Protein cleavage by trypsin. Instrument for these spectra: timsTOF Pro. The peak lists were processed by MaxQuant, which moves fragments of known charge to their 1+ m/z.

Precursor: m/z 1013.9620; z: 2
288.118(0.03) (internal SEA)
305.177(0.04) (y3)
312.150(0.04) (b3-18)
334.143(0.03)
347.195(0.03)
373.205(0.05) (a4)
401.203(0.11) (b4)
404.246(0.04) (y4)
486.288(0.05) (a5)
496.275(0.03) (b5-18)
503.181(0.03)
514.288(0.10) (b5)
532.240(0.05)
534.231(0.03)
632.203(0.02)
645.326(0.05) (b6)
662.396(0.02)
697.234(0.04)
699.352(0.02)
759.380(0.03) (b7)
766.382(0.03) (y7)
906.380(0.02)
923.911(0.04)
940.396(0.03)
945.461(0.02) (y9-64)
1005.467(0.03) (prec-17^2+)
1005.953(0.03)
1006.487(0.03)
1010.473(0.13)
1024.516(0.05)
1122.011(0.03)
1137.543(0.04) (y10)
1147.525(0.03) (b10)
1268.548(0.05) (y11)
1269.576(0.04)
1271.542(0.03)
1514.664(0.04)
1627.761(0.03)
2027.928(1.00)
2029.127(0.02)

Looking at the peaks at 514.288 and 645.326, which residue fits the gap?
It works out to 131.038, which fits methionine (M) (residue mass 131.040).

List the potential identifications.
1. ISEAIMNMQENSM(+15.99)QVSAK (prob. 95%)

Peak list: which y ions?
y3, y4, y7, y10 and y11.

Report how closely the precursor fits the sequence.
theoretical_mz=1013.9658; error=-3.7 ppm.